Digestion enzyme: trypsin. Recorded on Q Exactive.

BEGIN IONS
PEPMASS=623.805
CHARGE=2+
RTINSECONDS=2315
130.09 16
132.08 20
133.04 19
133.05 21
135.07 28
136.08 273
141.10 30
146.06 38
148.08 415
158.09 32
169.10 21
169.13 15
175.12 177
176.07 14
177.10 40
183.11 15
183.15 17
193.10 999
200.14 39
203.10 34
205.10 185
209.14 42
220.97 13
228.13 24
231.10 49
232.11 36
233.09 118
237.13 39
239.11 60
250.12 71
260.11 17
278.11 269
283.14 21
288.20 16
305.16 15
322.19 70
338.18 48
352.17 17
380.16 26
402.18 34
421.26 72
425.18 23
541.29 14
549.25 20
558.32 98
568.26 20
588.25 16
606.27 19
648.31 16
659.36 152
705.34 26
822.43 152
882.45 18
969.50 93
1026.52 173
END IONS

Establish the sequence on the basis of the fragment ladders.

For precursor m/z 623.805 and charge 2+: neutral mass 1245.595 Da.

Stepping through the y ions from the C-terminus, beginning from water plus a proton (19.018):
y1 175.12: +156.10 = R
y2 322.19: +147.07 = F
y3 421.26: +99.07 = V
y4 558.32: +137.06 = H
y5 659.36: +101.04 = T
y6 822.43: +163.07 = Y
y7 969.50: +147.07 = F
y8 1026.52: +57.02 = G
From the last y ion up to MH+: 220.08 = Y with the terminal +57.02

Beginning at a proton (1.007), read the b ions from the N-terminus:
b2 278.11: +277.10 = a gap that may be N + Y (this step gives no order)
b3 425.18: +147.07 = F

Answer: the peptide is (cam)-YGFYTHVFR, with calculated mass 1245.593 Da.

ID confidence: 0.85
Ions assigned: Y immonium 136.08 | y1-17 158.09 | y1 175.12 | int GF-28 177.10 | a1 193.10 | int GF 205.10 | int HV-28 209.14 | int HV 237.13 | int TH 239.11 | a2 250.12 | b2-18 260.11 | b2 278.11 | y2-17 305.16 | y2 322.19 | int THV 338.18 | int YTH 402.18 | y3 421.26 | b3 425.18 | y4-17 541.29 | int FYTH 549.25 | y4 558.32 | y5 659.36 | y6 822.43 | y7 969.50 | y8 1026.52